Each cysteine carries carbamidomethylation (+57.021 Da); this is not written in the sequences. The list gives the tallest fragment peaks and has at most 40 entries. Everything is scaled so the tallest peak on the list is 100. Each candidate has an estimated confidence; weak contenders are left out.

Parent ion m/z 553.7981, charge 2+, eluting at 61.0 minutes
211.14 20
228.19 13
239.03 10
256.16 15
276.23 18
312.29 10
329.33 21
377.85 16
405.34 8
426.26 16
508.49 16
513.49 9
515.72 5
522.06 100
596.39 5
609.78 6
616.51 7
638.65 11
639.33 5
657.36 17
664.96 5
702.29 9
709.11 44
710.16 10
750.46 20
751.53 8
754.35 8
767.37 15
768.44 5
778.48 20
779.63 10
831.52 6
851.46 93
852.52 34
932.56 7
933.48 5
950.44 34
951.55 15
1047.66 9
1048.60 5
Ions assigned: 657.36 -> y6 | 754.35 -> y7 | 377.85 -> y7^2 | 851.46 -> y8 | 426.26 -> y8^2 | 950.44 -> y9 | 256.16 -> b2 | 778.48 -> b7 | 932.56 -> b9 | 312.29 -> y3-NH3 | 639.33 -> y6-H2O | 228.19 -> a2 | 750.46 -> a7 | 329.33 -> y3 or y6^2 | 779.63 -> b7 iso1 | 852.52 -> y8 iso1 | 951.55 -> y9 iso1
Call: RVPPPCAPGR
Confidence in the match: 99%
Modified residues: only the fixed ones | Elemental formula: C47H79N17O12S | Precursor error: +0.1 ppm | Intensity explained: 51% | Protein's organism: Homo sapiens | Residues the ladder does not order: P5-A7, P8-G9

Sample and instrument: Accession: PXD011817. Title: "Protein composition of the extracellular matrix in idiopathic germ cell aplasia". The analysed material came from Homo sapiens. Sample details: material: testis decellularized extracellular matrix; clinical group: idiopathic non-obstructive azoospermia; extract: urea/thiourea/CHAPS/Zwittergent solubilized ECM proteins, tryptic FASP digest. The sample was digested using trypsin. The peptides were measured on LTQ Orbitrap. MS2 resolution: low (0.5 m/z tolerance).